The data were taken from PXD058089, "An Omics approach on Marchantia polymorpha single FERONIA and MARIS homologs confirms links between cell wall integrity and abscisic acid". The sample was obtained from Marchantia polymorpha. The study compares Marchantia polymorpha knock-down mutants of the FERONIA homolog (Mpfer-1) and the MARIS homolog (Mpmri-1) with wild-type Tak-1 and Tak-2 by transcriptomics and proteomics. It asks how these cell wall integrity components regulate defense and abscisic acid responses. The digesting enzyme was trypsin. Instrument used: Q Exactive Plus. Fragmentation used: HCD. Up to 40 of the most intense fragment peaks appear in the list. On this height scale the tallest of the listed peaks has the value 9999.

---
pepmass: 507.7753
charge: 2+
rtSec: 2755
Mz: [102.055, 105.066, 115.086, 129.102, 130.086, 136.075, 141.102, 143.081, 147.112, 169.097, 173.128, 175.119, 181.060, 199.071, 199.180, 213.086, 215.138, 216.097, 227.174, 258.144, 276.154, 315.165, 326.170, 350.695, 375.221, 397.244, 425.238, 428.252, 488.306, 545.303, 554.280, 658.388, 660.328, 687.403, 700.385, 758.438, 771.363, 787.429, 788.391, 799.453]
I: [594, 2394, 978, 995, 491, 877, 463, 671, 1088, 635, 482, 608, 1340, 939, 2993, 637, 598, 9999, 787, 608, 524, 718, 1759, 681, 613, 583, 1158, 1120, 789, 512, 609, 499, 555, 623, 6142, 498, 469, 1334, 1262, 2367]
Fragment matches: y1 +K 147.112; y2 +E 276.154; y3 +V 375.221; y4 +L 488.306; y6 +PD 700.385; y6++ 350.695; y7 +V 799.453; b2 +SQ 216.097; b3 +V 315.165; y1-H2O 129.102; y1-NH3 130.086; y2-H2O 258.144; b2-NH3 199.071; int PD 213.086; int PDL 326.170; int VPDL 425.238; int PDLVE 554.280; imm. E 102.055
What it could be:
  SQVPDLVEK: very high
Mods: none; Formula: C44H75N11O16; Cleavages seen: 6 of 8; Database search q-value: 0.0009